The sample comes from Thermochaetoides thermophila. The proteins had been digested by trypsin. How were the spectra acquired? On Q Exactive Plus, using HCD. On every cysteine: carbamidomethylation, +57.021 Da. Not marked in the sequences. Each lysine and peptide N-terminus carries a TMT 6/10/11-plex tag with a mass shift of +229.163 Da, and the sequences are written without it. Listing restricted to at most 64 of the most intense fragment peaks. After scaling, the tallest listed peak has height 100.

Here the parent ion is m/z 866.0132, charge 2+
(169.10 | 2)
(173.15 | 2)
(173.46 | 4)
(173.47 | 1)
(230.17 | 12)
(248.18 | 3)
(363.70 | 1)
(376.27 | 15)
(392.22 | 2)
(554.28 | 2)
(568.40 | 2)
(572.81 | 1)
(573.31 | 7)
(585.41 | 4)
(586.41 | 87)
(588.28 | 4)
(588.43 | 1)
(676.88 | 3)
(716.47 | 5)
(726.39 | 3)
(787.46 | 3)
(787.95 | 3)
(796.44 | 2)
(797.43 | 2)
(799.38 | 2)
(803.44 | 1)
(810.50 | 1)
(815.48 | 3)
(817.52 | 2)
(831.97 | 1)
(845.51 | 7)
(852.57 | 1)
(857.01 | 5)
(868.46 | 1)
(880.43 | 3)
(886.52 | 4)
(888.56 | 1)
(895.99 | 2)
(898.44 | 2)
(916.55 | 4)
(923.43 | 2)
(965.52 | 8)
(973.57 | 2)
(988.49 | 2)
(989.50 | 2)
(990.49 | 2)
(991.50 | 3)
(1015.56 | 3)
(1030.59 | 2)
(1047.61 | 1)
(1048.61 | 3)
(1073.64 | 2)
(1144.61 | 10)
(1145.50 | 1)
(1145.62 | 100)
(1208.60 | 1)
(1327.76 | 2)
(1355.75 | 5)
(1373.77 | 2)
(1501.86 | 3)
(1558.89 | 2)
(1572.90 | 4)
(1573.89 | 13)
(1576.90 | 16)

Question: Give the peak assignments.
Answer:
| m/z | ion |
|---|---|
| 376.27 | y1 +K |
| 586.41 | y3 +PL |
| 815.48 | y6 +GGD |
| 886.52 | y7 +A |
| 1015.56 | y8 +E |
| 1144.61 | y9 +E |
| 572.81 | y9++ |
| 716.47 | b2 +KE |
| 845.51 | b3 +E |
| 916.55 | b4 +A |
| 973.57 | b5 +G |
| 1030.59 | b6 +G |
| 1145.62 | b7 +D |
| 573.31 | b7++ |
| 1355.75 | b9 +PL |
| 568.40 | y3-H2O |
| 817.52 | a3 |
| 888.56 | a4 |
| 1327.76 | a9 |
| 857.01 | p-H2O++ |
| 230.17 | cleaved tag |

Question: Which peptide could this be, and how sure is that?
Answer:
  KEEAGGDPLK (high, 99%)